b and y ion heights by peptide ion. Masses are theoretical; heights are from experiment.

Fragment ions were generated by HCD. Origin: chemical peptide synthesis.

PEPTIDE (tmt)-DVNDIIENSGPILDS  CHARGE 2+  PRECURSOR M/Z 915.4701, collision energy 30
(899.50 1.00) <b6>,
(786.42 0.91) <b5>,
(673.34 0.65) <b4>,
(1028.55 0.57) <b7>,
(1286.64 0.51) <b10>,
(1142.59 0.30) <b8>,
(1229.62 0.26) <b9>,
(544.30 0.24) <y5>,
(601.32 0.13) <y6>,
(444.27 0.10) <b2>,
(334.16 0.08) <y3>,
(345.20 0.08) <b1>,
(1496.78 0.08) <b12>,
(558.31 0.06) <b3>

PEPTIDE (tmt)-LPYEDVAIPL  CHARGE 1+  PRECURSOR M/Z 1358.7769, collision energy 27
(1130.63 1.00) <b8>,
(1017.55 0.41) <b7>,
(847.44 0.14) <b5>,
(946.51 0.13) <b6>,
(343.25 0.08) <b1>,
(732.41 0.04) <b4>,
(603.37 0.02) <b3>,
(1016.53 0.02) <y9>

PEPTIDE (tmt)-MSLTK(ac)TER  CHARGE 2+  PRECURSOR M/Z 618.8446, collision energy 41
(175.12 1.00) <y1>,
(832.48 0.28) <b5>,
(662.37 0.27) <b4>,
(561.33 0.25) <b3>,
(876.48 0.23) <y7>,
(448.24 0.22) <b2>,
(361.21 0.21) <b1>,
(1062.57 0.11) <b7>,
(676.36 0.09) <y5>,
(789.45 0.08) <y6>,
(575.31 0.06) <y4>,
(933.53 0.06) <b6>,
(304.16 0.05) <y2>,
(467.27 0.03) <b6(2+)>

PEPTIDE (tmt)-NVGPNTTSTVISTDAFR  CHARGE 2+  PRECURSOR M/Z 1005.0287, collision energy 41
(344.21 1.00) <b1>,
(175.12 0.44) <y1>,
(393.22 0.43) <y3>,
(500.30 0.21) <b3>,
(443.28 0.19) <b2>,
(711.40 0.08) <b5>,
(322.19 0.05) <y2>,
(508.25 0.04) <y4>,
(696.33 0.04) <y6>,
(809.42 0.03) <y7>,
(812.45 0.03) <b6>,
(609.30 0.02) <y5>,
(908.48 0.02) <y8>,
(913.49 0.02) <b7>,
(1096.56 0.02) <y10>,
(1101.57 0.02) <b9>,
(597.36 0.01) <b4>,
(1000.53 0.01) <b8>